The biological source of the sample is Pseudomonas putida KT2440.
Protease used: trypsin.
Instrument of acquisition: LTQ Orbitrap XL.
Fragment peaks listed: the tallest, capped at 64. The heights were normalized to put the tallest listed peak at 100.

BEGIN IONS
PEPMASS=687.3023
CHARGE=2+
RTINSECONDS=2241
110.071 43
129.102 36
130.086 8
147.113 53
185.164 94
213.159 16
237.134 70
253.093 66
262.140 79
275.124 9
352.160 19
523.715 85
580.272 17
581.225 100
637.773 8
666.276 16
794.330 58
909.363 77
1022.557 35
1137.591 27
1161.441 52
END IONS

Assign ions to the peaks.
y(1) +K (147.113), y(2) +D (262.140), y(6) (666.276), y(8) +GA (794.330), y(9) +D (909.363), y(10)^2 +H (523.715), y(11) +D (1161.441), y(11)^2 (581.225), y(12)^2 +I (637.773), b(2) +VI (213.159), b(5) +DHD (580.272), y(1)-H2O (129.102), y(1)-NH3 (130.086), a(2) (185.164), int(DH) (253.093), Imm-H (110.071)

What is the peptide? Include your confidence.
{"VIDHDGAGSMEDK": 0.99}

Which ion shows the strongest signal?
Ion y(11)^2 is the peak at m/z 581.225: the last 11 residues (DHDGAGSMEDK), charge 2+.

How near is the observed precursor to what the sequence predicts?
The computed m/z is 687.3037; the error is therefore -2.1 ppm.

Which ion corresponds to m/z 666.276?
Peak m/z 666.276 -> y(6): the last 6 residues (GSMEDK), charge 1+.

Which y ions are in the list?
y1, y2, y6, y8, y9, y10, y11 and y12.